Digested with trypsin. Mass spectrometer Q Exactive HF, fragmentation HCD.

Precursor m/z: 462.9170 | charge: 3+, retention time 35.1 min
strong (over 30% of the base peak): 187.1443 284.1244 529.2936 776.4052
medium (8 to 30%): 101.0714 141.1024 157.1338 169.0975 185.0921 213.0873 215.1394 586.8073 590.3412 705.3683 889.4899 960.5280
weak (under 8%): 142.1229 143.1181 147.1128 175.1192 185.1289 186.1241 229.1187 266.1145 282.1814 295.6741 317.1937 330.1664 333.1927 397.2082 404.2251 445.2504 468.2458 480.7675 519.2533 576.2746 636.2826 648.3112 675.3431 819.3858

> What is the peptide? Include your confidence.
TLDPALADTRWK (99%)

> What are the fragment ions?
141.1024 [int. PA-CO]; 147.1128 [y1]; 157.1338 [int. AL-CO]; 169.0975 [int. PA]; 185.0921 [int. DP-CO]; 185.1289 [int. AL]; 187.1443 [a2]; 213.0873 [int. DP]; 215.1394 [b2]; 229.1187 [int. LD]; 282.1814 [int. PAL]; 284.1244 [int. DPA]; 295.6741 [y4^2+]; 330.1664 [b3]; 333.1927 [y2]; 397.2082 [int. LDPA]; 445.2504 [y7^2+]; 468.2458 [int. PALAD]; 480.7675 [y8^2+]; 529.2936 [y9^2+]; 586.8073 [y10^2+]; 590.3412 [y4]; 705.3683 [y5]; 776.4052 [y6]; 889.4899 [y7]; 960.5280 [y8]

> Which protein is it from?
IMP dehydrogenase subunit (guaB, P73853), residues 28 to 39.

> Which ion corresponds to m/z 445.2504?
m/z 445.2504 is labelled y7^2+, which refers to the last 7 residues (LADTRWK), charge 2+.